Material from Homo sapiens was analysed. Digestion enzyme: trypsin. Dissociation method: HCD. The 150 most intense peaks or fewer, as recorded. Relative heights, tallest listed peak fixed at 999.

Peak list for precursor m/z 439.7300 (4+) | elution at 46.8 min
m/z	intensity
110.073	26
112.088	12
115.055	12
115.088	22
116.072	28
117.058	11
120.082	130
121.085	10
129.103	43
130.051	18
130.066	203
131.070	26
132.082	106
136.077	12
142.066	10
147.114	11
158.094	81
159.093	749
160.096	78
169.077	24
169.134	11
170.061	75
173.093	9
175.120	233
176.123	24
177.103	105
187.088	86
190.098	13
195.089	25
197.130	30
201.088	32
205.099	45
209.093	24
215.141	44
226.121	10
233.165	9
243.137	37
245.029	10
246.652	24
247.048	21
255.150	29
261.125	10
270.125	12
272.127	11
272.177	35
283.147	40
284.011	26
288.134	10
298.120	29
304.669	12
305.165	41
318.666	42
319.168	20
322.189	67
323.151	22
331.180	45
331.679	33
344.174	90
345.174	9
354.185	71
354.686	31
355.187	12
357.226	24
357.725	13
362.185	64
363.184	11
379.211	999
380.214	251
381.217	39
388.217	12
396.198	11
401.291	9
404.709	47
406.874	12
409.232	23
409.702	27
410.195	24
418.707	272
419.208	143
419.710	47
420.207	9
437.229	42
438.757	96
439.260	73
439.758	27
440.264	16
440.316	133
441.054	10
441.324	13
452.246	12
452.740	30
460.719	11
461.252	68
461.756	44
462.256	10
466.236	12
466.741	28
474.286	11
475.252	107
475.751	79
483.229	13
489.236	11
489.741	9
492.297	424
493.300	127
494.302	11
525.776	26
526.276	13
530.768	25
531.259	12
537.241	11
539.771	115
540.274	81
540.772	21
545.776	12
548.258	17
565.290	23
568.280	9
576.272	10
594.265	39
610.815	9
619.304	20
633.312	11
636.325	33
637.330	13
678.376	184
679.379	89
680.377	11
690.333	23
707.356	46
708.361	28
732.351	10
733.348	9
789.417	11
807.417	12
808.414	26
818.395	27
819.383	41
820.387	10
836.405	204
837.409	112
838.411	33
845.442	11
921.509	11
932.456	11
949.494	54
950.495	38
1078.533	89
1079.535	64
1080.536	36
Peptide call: NKGHQAAEIEWLGFR 90%
Modifications: none | Mass error: +3.2 ppm | Matched intensity: 76% | Backbone bonds with an ion: 11 of 14 | Protein: Ermin (ERMN, Q8TAM6) | Protein positions: 149-163 | Stretches of unproven order: N1-H4
Peaks accounted for: 175.120 y1, 322.189 y2, 379.211 y3, 492.297 y4, 246.652 y4^2, 678.376 y5, 807.417 y6, 437.229 b4, 565.290 b5, 283.147 b5^2, 636.325 b6, 318.666 b6^2, 707.356 b7, 354.185 b7^2, 836.405 b8, 418.707 b8^2, 949.494 b9, 475.252 b9^2, 1078.533 b10, 539.771 b10^2, 158.094 y1-NH3, 305.165 y2-NH3, 362.185 y3-NH3, 474.286 y4-H2O, 331.180 y5-NH3^2, 452.246 y7-NH3^2, 226.121 b2-NH3, 548.258 b5-NH3, 619.304 b6-NH3, 690.333 b7-NH3, 818.395 b8-H2O, 819.383 b8-NH3, 409.702 b8-H2O^2, 410.195 b8-NH3^2, 466.741 b9-NH3^2, 530.768 b10-H2O^2, 531.259 b10-NH3^2, 409.232 a4, 808.414 a8, 173.093 internal-AE-CO, 177.103 internal-GF-CO, 195.089 internal-GH, 201.088 internal-AE, 205.099 internal-GF, 215.141 internal-EI-CO, 243.137 internal-EI, 272.127 internal-AAE, 110.073 imm H, 112.088 imm R-NH3, 120.082 imm F, 159.093 imm W, 121.085 imm F 13C, 160.096 imm W 13C, 176.123 y1 13C, 319.168 b6^2 13C, 331.679 y5-NH3^2 13C, 354.686 b7^2 13C, 355.187 b7^2 13C2, 363.184 y3-NH3 13C, 380.214 y3 13C, 381.217 y3 13C2, 419.208 b8^2 13C, 419.710 b8^2 13C2, 475.751 b9^2 13C, 493.300 y4 13C, 494.302 y4 13C2, 540.274 b10^2 13C, 540.772 b10^2 13C2, 637.330 b6 13C, 679.379 y5 13C, 680.377 y5 13C2, 708.361 b7 13C, 820.387 b8-NH3 13C, 837.409 b8 13C, 838.411 b8 13C2, 950.495 b9 13C, 1079.535 b10 13C, 1080.536 b10 13C2